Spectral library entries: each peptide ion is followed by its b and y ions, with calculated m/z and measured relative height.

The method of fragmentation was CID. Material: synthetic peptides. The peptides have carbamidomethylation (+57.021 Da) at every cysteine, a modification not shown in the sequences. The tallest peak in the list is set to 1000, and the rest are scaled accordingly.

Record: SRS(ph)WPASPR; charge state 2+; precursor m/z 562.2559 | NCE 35
```text
175.119 / 50 = y1
244.140 / 140 = b2
272.172 / 270 = y2
299.113 / 20 = b4^2+
357.190 / 10 = y6^2+
359.204 / 170 = y3
411.139 / 230 = b3
426.674 / 20 = b7^2+
430.241 / 180 = y4
440.689 / 20 = y7^2+
475.200 / 70 = b8^2+
518.740 / 90 = y8^2+
527.294 / 1000 = y5
597.218 / 40 = b4
694.271 / 50 = b5
713.373 / 630 = y6
765.308 / 150 = b6
852.340 / 100 = b7
880.371 / 110 = y7
949.393 / 40 = b8
```

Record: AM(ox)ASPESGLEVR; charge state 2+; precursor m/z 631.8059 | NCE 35
```text
219.080 / 100 = b2
274.187 / 50 = y2
290.117 / 50 = b3
377.149 / 230 = b4
403.230 / 70 = y3
443.735 / 40 = y8^2+
487.251 / 10 = y9^2+
516.314 / 20 = y4
522.770 / 10 = y10^2+
573.336 / 80 = y5
596.287 / 40 = y11^2+
603.244 / 70 = b6
660.367 / 80 = y6
690.276 / 30 = b7
747.298 / 10 = b8
789.410 / 30 = y7
860.382 / 40 = b9
886.463 / 1000 = y8
973.495 / 210 = y9
989.424 / 40 = b10
1044.532 / 320 = y10
1088.493 / 40 = b11
```

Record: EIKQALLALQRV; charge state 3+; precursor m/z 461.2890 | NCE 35
```text
186.118 / 11 = b3^2+
201.627 / 22 = y3^2+
243.134 / 34 = b2
258.169 / 191 = y4^2+
274.187 / 135 = y2
285.666 / 34 = b5^2+
293.687 / 393 = y5^2+
342.208 / 146 = b6^2+
350.229 / 449 = y6^2+
371.229 / 67 = b3
398.750 / 483 = b7^2+
402.246 / 933 = y3
406.771 / 56 = y7^2+
434.269 / 551 = b8^2+
442.290 / 955 = y8^2+
490.811 / 315 = b9^2+
499.287 / 22 = b4
506.319 / 135 = y9^2+
515.330 / 1000 = y4
554.840 / 135 = b10^2+
570.325 / 157 = b5
586.367 / 865 = y5
626.909 / 22 = y11^2+
632.890 / 326 = b11^2+
683.409 / 191 = b6
699.451 / 225 = y6
796.493 / 101 = b7
867.530 / 90 = b8
```

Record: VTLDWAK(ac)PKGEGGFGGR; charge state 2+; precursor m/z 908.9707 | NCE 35
```text
429.234 / 30 = b4
550.273 / 90 = y6
566.299 / 40 = y11^2+
569.816 / 10 = b10^2+
601.817 / 20 = y12^2+
615.314 / 20 = b5
679.316 / 20 = y7
686.351 / 60 = b6
694.857 / 340 = y13^2+
736.337 / 170 = y8
752.371 / 70 = y14^2+
793.404 / 20 = b15^2+
808.913 / 80 = y15^2+
856.456 / 90 = b7
859.436 / 40 = y16^2+
864.432 / 50 = y9
961.485 / 1000 = y10
1131.591 / 200 = y11
1138.625 / 10 = b10
1202.628 / 150 = y12
1267.668 / 50 = b11
1388.707 / 40 = y13
1503.734 / 20 = y14
```

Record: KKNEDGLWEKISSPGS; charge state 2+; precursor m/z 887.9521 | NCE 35
```text
257.197 / 10 = b2
260.124 / 170 = y3
347.156 / 150 = y4
371.240 / 30 = b3
434.188 / 40 = y5
486.251 / 30 = b8^2+
500.283 / 70 = b4
547.272 / 80 = y6
552.290 / 20 = y10^2+
580.801 / 50 = y11^2+
614.820 / 100 = b10^2+
615.310 / 880 = b5
638.314 / 20 = y12^2+
671.362 / 240 = b11^2+
672.331 / 50 = b6
675.367 / 370 = y7
714.878 / 160 = b12^2+
758.394 / 840 = b13^2+
785.415 / 400 = b7
804.410 / 270 = y8
806.920 / 180 = b14^2+
823.905 / 740 = y15^2+
835.431 / 840 = b15^2+
971.495 / 300 = b8
990.489 / 320 = y9
1100.537 / 500 = b9
1103.573 / 50 = y10
1160.595 / 1000 = y11
1228.632 / 360 = b10
1275.622 / 140 = y12
1341.716 / 520 = b11
1404.664 / 60 = y13
1428.748 / 310 = b12
1515.780 / 650 = b13
1518.707 / 190 = y14
1646.802 / 20 = y15
```

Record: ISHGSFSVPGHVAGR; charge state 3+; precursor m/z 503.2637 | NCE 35
```text
270.156 / 194 = y5^2+
298.667 / 32 = y6^2+
303.178 / 145 = y3
338.182 / 97 = b3
347.193 / 1000 = y7^2+
395.204 / 32 = b4
396.727 / 32 = y8^2+
402.246 / 161 = y4
440.243 / 32 = y9^2+
482.236 / 32 = b5
485.243 / 65 = b10^2+
513.778 / 32 = y10^2+
539.305 / 65 = y5
553.773 / 113 = b11^2+
557.294 / 65 = y11^2+
585.804 / 371 = y12^2+
596.326 / 97 = y6
603.307 / 81 = b12^2+
629.304 / 32 = b6
654.334 / 177 = y13^2+
693.379 / 516 = y7
697.850 / 113 = y14^2+
716.336 / 65 = b7
815.405 / 194 = b8
969.479 / 16 = b10
```